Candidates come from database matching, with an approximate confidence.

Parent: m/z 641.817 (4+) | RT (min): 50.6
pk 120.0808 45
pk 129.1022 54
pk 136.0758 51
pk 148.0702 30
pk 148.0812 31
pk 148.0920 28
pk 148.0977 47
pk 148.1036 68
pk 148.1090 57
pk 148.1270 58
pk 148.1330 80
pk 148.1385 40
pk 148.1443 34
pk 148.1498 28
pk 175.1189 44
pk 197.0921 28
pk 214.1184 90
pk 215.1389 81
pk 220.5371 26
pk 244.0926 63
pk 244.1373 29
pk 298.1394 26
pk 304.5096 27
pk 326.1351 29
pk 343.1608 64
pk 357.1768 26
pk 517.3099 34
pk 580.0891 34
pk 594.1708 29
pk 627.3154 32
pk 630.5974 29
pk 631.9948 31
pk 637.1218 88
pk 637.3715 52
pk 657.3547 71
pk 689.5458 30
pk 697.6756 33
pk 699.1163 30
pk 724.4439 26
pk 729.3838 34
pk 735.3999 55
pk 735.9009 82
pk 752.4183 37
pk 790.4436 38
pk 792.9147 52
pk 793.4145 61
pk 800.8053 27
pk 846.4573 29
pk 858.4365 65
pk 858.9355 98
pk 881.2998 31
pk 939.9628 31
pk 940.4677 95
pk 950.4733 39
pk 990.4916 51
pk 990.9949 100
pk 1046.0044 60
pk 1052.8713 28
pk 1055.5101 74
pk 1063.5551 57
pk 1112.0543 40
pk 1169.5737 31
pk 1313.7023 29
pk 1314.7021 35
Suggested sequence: VNEIETYMDGVHLIC(+57.02)TTAKVDR
Assignment confidence: very strong
Alternative assignments: none found
Mods: carbamidomethylation on C15
Formula: C109H178N30O37S2
Backbone bonds with an ion: 13 of 21
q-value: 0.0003
Precursor neutral mass: 2563.239 Da
Residues whose order the peaks leave open: V1-N2, I4-E5, G10-V11, H12-L13, T16-A18, K19-D21
Peaks accounted for:
m/z 136.0758: imm Y
m/z 175.1189: y1
m/z 197.0921: b2-NH3
m/z 214.1184: b2
m/z 326.1351: b3-NH3
m/z 343.1608: b3
m/z 357.1768: int NEI
m/z 517.3099: y4
m/z 657.3547: y11²⁺
m/z 735.3999: y13²⁺
m/z 735.9009: y13²⁺+i
m/z 790.4436: y7
m/z 792.9147: y14²⁺
m/z 793.4145: y14²⁺+i
m/z 858.4365: y15²⁺
m/z 858.9355: y15²⁺+i
m/z 939.9628: y16²⁺
m/z 950.4733: y8
m/z 990.4916: y17²⁺
m/z 990.9949: y17²⁺+i
m/z 1046.0044: y18-H2O²⁺
m/z 1063.5551: y9
m/z 1313.7023: y11
m/z 1314.7021: y11+i

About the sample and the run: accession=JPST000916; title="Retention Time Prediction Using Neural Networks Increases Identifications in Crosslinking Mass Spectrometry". The sample derives from Escherichia coli. Sample details: material: Fanconi anaemia monoubiquitin ligase complex; extract: SCX fractionation; fraction: SCX 25 to 28. Peptides were produced with trypsin as the protease. Mass spectrometer used: Q Exactive.